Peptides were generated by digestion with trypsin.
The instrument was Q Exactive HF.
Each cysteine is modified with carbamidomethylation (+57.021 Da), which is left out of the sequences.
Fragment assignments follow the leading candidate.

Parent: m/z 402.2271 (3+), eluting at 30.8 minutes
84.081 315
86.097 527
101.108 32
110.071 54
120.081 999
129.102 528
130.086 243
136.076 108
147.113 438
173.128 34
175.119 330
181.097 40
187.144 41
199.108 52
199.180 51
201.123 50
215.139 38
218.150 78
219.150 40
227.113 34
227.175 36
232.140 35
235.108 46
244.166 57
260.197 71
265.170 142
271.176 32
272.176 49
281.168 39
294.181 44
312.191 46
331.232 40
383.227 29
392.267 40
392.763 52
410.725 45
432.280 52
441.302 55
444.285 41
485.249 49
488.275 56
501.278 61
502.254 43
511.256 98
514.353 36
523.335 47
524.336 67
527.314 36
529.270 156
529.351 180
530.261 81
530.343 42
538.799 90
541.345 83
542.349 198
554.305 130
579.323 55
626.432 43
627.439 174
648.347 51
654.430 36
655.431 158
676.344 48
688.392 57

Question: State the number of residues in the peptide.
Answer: 11 amino acid residues.

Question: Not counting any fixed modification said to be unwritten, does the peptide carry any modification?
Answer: None.

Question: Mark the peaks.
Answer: 84.081 (imm. K-NH3), 86.097 (imm. L/I), 101.108 (imm. K), 120.081 (imm. F), 129.102 (y1-H2O), 130.086 (y1-NH3), 147.113 (y1), 181.097 (internal-PT-H2O), 187.144 (internal-TI-CO), 199.108 (internal-PT), 201.123 (y2-NH3), 215.139 (internal-TI), 218.150 (y2), 227.113 (b2-NH3), 265.170 (y5++), 294.181 (internal-PTI-H2O), 312.191 (internal-PTI), 331.232 (y3), 383.227 (internal-PTIA), 432.280 (y4), 501.278 (a5), 511.256 (b5-H2O), 529.270 (b5), 530.261 (internal-PSTFP), 648.347 (a6), 676.344 (b6)

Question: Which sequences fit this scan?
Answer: SRPSTFPTIAK (0.99)

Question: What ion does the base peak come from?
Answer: The peak at m/z 120.081 is assigned to imm. F, which represents the immonium ion of phenylalanine.

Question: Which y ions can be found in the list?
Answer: y1, y2, y3, y4 and y5.

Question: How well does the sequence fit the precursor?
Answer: The deviation from the calculated m/z of 402.2277 is -1.4 ppm.